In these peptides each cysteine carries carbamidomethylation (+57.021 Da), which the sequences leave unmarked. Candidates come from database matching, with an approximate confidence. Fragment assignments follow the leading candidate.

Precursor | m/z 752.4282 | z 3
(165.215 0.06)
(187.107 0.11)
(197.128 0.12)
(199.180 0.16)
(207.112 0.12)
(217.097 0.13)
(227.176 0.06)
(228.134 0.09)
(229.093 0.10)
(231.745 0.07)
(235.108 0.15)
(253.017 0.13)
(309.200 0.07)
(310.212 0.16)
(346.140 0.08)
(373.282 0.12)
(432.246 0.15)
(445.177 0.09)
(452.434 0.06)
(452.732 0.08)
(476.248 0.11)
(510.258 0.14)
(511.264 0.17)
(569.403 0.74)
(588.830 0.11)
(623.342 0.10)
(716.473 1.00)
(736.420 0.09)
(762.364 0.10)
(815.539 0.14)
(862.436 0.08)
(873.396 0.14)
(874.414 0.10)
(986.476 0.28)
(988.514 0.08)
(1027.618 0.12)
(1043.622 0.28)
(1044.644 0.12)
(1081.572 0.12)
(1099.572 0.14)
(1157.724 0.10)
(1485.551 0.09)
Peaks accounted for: 197.128: internal PV, 199.180: internal LL-CO, 207.112: a2, 217.097: b2-H2O, 227.176: internal LL, 228.134: internal LN, 229.093: internal NN, 235.108: b2, 310.212: internal PVL, 346.140: b3-H2O, 373.282: y3, 510.258: internal PPLSD, 569.403: y5, 623.342: internal PPLSDL, 716.473: y6, 815.539: y7, 873.396: b8, 986.476: b9, 1043.622: y9, 1081.572: b10-H2O, 1099.572: b10
First choice: FSEPPLSDLLLNNVFPVLIK
Certainty: 90%
PTMs: none
Elemental formula: C108H171N23O29
Precursor error: +0.6 ppm
Matched intensity: 68%
Bond coverage: 9 of 19

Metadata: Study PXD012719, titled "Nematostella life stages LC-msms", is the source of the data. The sample derives from Nematostella vectensis. Digested with trypsin. The instrument used was Q Exactive. Charge deconvolution was applied to those fragments whose charge was readable.